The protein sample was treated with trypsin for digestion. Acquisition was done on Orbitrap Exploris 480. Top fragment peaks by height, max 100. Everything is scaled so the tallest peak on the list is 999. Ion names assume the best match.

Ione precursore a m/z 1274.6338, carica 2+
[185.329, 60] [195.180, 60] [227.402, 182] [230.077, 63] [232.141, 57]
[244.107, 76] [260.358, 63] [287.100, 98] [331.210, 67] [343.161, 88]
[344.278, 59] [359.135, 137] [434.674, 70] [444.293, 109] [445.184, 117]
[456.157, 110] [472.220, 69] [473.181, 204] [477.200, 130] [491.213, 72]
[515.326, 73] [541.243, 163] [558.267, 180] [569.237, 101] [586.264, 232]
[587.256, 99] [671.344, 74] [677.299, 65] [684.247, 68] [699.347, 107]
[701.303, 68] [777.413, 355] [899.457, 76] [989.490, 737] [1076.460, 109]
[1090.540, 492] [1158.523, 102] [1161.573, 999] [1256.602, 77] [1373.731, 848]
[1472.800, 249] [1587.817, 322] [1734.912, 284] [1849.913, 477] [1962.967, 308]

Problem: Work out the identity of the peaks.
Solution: 232.141 [y2 +GR] | 331.210 [y3 +V] | 444.293 [y4 +L] | 515.326 [y5 +A] | 777.413 [y7 +MM] | 989.490 [y9 +PD] | 1090.540 [y10 +T] | 1161.573 [y11 +A] | 1373.731 [y13 +VI] | 1472.800 [y14 +V] | 1587.817 [y15 +D] | 1849.913 [y17 +DF] | 343.161 [b3 +IND] | 586.264 [b5 +GW] | 699.347 [b6 +L] | 1076.460 [b9 +DFD] | 569.237 [b5-NH3] | 1256.602 [b11-H2O] | 558.267 [a5] | 230.077 [internal ND] | 244.107 [internal GW] | 287.100 [internal NDG] | 359.135 [internal DGW] | 472.220 [internal DGWL] | 473.181 [internal NDGW] | 477.200 [internal DFDV] | 491.213 [internal LDFD]

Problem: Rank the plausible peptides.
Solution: INDGWLDFDVVIATPDMMALVGR
ID confidence: 99%

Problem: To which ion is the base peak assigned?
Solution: m/z 1161.573 is identified as y11, representing the last 11 residues (ATPDMMALVGR), charge 1+.

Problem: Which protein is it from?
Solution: Large ribosomal subunit protein uL1 (rplA, Q04LP6), residues 104 to 126.